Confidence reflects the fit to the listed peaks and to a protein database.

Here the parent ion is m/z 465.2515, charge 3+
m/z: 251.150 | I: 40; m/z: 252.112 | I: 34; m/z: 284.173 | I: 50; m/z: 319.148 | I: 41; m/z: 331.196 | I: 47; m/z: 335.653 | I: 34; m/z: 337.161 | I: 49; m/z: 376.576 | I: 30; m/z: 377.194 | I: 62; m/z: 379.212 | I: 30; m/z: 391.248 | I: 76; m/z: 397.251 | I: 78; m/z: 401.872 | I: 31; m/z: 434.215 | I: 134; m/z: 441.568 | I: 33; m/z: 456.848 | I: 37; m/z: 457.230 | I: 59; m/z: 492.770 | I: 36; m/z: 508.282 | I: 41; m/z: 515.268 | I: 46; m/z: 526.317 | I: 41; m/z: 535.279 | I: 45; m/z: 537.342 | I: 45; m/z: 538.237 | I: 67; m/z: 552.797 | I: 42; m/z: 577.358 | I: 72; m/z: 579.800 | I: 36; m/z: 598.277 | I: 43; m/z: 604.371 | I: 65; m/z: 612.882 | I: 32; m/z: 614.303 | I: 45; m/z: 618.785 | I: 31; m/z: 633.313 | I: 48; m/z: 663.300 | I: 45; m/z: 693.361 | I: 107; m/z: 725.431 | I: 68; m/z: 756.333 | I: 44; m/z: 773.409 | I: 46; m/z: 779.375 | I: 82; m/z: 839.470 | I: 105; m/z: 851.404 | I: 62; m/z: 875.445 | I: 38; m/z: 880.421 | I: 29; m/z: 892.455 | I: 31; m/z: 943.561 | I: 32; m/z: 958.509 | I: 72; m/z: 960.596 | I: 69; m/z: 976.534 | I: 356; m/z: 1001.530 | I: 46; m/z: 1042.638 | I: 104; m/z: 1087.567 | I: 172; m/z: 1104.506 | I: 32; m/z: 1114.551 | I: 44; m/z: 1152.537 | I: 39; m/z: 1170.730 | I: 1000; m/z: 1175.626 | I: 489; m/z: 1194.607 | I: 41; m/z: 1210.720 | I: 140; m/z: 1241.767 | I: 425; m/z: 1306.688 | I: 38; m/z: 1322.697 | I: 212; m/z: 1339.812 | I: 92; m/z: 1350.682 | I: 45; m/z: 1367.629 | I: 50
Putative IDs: {"AFAQHNSLQIHK": "confident"}
Modifications: none; Molecular formula: C62H96N20O17; Theoretical neutral mass: 1392.7262 Da; Precursor error: +4.6 ppm; Cleavages seen: 9 of 11; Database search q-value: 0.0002; From protein: Predicted gene 6871 (Gm6871, L7N248); Precursor neutral mass: 1392.733 Da
Fragment ions:
m/z: 251.150 | I: 40 [none]; m/z: 252.112 | I: 34 [none]; m/z: 284.173 | I: 50 [y2]; m/z: 319.148 | I: 41 [none]; m/z: 331.196 | I: 47 [none]; m/z: 335.653 | I: 34 [none]; m/z: 337.161 | I: 49 [int. AQH]; m/z: 376.576 | I: 30 [none]; m/z: 377.194 | I: 62 [none]; m/z: 379.212 | I: 30 [none]; m/z: 391.248 | I: 76 [none]; m/z: 397.251 | I: 78 [y3]; m/z: 401.872 | I: 31 [none]; m/z: 434.215 | I: 134 [none]; m/z: 441.568 | I: 33 [y11 3+]; m/z: 456.848 | I: 37 [none]; m/z: 457.230 | I: 59 [none]; m/z: 492.770 | I: 36 [none]; m/z: 508.282 | I: 41 [y4-NH3]; m/z: 515.268 | I: 46 [none]; m/z: 526.317 | I: 41 [none]; m/z: 535.279 | I: 45 [none]; m/z: 537.342 | I: 45 [none]; m/z: 538.237 | I: 67 [b5-NH3]; m/z: 552.797 | I: 42 [y9 2+]; m/z: 577.358 | I: 72 [none]; m/z: 579.800 | I: 36 [y10-NH3 2+]; m/z: 598.277 | I: 43 [none]; m/z: 604.371 | I: 65 [none]; m/z: 612.882 | I: 32 [none]; m/z: 614.303 | I: 45 [none]; m/z: 618.785 | I: 31 [none]; m/z: 633.313 | I: 48 [none]; m/z: 663.300 | I: 45 [none]; m/z: 693.361 | I: 107 [none]; m/z: 725.431 | I: 68 [y6]; m/z: 756.333 | I: 44 [b7]; m/z: 773.409 | I: 46 [none]; m/z: 779.375 | I: 82 [none]; m/z: 839.470 | I: 105 [y7]; m/z: 851.404 | I: 62 [b8-H2O]; m/z: 875.445 | I: 38 [none]; m/z: 880.421 | I: 29 [none]; m/z: 892.455 | I: 31 [none]; m/z: 943.561 | I: 32 [none]; m/z: 958.509 | I: 72 [y8-H2O]; m/z: 960.596 | I: 69 [none]; m/z: 976.534 | I: 356 [y8]; m/z: 1001.530 | I: 46 [none]; m/z: 1042.638 | I: 104 [none]; m/z: 1087.567 | I: 172 [y9-NH3]; m/z: 1104.506 | I: 32 [none]; m/z: 1114.551 | I: 44 [none]; m/z: 1152.537 | I: 39 [none]; m/z: 1170.730 | I: 1000 [none]; m/z: 1175.626 | I: 489 [y10]; m/z: 1194.607 | I: 41 [none]; m/z: 1210.720 | I: 140 [none]; m/z: 1241.767 | I: 425 [none]; m/z: 1306.688 | I: 38 [none]; m/z: 1322.697 | I: 212 [y11]; m/z: 1339.812 | I: 92 [none]; m/z: 1350.682 | I: 45 [none]; m/z: 1367.629 | I: 50 [none]

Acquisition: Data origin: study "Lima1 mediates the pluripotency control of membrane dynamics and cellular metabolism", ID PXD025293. Source species: Mus musculus. The study examines the role of Lima1 in mouse embryos and pluripotent stem cells, including its control by the naive pluripotency circuit and its function in membrane blebbing and mitochondrial energetics. This proteomics dataset identifies potential Lima1 interactors by proximity-dependent biotinylation followed by enrichment of biotinylated peptides. Sample conditions: treatment: proximity-dependent biotinylation of Lima1 interactors; extract: anti-biotin antibody enrichment of biotinylated peptides. Protease used: trypsin. The peptides were measured on timsTOF Pro. Processing: isotope clusters collapsed and converted to charge 1; other peaks left as measured.